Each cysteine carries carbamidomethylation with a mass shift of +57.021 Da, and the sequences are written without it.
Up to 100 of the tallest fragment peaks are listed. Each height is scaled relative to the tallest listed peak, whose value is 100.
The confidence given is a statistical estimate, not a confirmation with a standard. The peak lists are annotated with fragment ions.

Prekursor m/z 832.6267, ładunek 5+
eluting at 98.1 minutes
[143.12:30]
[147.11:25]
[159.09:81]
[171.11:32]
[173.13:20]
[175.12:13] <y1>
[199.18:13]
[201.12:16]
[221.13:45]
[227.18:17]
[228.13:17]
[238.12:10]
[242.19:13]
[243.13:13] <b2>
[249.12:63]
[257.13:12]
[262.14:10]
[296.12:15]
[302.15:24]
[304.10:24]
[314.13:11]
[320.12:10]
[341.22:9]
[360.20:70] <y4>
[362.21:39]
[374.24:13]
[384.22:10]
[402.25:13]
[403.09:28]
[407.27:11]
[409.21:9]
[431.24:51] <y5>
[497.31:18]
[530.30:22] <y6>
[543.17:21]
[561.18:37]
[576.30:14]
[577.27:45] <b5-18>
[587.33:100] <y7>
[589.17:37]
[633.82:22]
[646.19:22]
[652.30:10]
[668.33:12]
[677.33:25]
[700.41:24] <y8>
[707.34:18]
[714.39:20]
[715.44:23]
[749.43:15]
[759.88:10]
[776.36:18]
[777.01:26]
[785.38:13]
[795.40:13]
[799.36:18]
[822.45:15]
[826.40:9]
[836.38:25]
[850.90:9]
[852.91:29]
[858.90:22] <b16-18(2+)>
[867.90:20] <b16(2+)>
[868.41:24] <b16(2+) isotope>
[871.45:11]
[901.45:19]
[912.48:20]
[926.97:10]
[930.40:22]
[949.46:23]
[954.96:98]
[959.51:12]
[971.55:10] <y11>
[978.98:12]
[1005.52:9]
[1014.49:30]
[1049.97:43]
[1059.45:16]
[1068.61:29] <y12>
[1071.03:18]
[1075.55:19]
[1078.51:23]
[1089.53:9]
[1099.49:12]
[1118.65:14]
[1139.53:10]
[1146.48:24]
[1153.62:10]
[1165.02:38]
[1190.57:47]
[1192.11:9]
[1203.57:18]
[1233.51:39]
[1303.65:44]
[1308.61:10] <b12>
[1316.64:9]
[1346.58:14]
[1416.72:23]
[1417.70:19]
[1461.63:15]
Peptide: IESHQEAFAHSAPESLPDTFEEAVNILKPSAIIGVAGAGR
Confidence: 0.90
Also possible: none
Modified residues: none
Molecular formula: C184H288N50O60
Calculated mass: 4158.1022 Da
Matched intensity: 20%
Bonds covered: 11 of 39
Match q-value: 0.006
Source protein: Malic enzyme (ME2, A0A3Q1MWG7)
Species: Bos taurus
Residues the ladder does not order: I1-E2, S3-A12, P13-L16, P17-K28, S30-I32, G37-G39

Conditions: Organism of origin: Bos taurus. Experimental condition: material: anterior pituitary; time: 21 weeks of age. Protease: trypsin. Spectra were acquired by HCD fragmentation; the instrument was Q Exactive HF.